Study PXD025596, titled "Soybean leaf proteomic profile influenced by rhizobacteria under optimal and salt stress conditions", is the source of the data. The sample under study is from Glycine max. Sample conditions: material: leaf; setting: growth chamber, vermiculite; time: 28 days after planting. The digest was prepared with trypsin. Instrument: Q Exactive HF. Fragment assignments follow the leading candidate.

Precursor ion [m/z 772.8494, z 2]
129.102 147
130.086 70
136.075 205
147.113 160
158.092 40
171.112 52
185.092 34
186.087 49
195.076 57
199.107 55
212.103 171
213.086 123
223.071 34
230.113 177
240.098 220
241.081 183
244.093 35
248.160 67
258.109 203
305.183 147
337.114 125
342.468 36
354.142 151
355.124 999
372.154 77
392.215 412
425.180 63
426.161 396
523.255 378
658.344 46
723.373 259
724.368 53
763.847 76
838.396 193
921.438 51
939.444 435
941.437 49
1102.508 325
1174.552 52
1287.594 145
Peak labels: 147.113 -> y1, 248.160 -> y2, 305.183 -> y3, 392.215 -> y4, 523.255 -> y5, 723.373 -> y7, 838.396 -> y8, 939.444 -> y9, 1102.508 -> y10, 1287.594 -> y12, 258.109 -> b2, 372.154 -> b3, 129.102 -> y1-18, 130.086 -> y1-17, 921.438 -> y9-18, 240.098 -> b2-18, 241.081 -> b2-17, 354.142 -> b3-18, 355.124 -> b3-17, 425.180 -> b4-18, 426.161 -> b4-17, 230.113 -> a2, 763.847 -> parent-18^2, 158.092 -> internal-NA-28, 186.087 -> internal-NA, 244.093 -> internal-EN, 136.075 -> imm Y
ID: QENAYTDSIMSGTK
Estimated confidence: 0.99
Competing matches: none found
Modifications: none
Calculated monoisotopic mass: 1543.6824 Da
Share of listed intensity explained: 86%
Cleavages seen: 11 of 13
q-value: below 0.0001
Protein: Prolyl endopeptidase (LOC100820540, I1NF29)
Residues: 104-117
Precursor neutral mass: 1543.684 Da
Stretches of unproven order: Q1-E2, S8-I9